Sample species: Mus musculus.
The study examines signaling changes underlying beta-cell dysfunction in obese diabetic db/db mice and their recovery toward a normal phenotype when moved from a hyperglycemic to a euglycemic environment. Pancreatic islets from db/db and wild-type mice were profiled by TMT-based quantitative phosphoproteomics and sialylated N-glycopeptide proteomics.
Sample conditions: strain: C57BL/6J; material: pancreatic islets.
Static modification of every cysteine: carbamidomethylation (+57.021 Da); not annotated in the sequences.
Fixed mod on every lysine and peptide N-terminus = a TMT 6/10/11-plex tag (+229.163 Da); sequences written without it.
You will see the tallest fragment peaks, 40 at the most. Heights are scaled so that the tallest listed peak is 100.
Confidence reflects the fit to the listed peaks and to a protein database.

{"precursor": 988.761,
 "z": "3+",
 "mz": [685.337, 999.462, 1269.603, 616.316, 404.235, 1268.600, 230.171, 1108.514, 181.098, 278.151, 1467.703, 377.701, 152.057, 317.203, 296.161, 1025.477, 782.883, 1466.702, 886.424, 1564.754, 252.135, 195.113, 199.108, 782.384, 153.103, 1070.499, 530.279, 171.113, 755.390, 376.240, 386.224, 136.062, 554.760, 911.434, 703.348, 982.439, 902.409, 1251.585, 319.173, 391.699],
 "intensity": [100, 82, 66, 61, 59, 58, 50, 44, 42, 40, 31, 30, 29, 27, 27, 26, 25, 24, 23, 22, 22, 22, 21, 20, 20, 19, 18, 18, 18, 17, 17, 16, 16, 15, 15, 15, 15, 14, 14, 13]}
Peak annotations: 319.173 (y3); 902.409 (y9); 999.462 (y10); 1070.499 (y11); 1268.600 (y13); 317.203 (b1); 404.235 (b2); 616.316 (b4); 982.439 (y10-NH3); 386.224 (b2-H2O); 685.337 (b5-H3PO4); 782.384 (b6-H3PO4); 911.434 (b7-H3PO4); 1025.477 (b8-H3PO4); 376.240 (a2); 171.113 (TP-CO internal); 181.098 (TP-H2O internal); 195.113 (PP internal); 199.108 (TP internal); 278.151 (TPP-H2O internal); 296.161 (TPP internal); 230.171 (intact tag); 1269.603 (y13 iso1)
Best match: SSPDS(ph)PENTPPPT(ph)PTAPSSGSQHSGR - weak; else SSPDS(ph)PENT(ph)PPPTPTAPSSGSQHSGR - very weak; else SSPDSPENT(ph)PPPT(ph)PTAPSSGSQHSGR - very weak
Positional isomers that this scan does not fully resolve.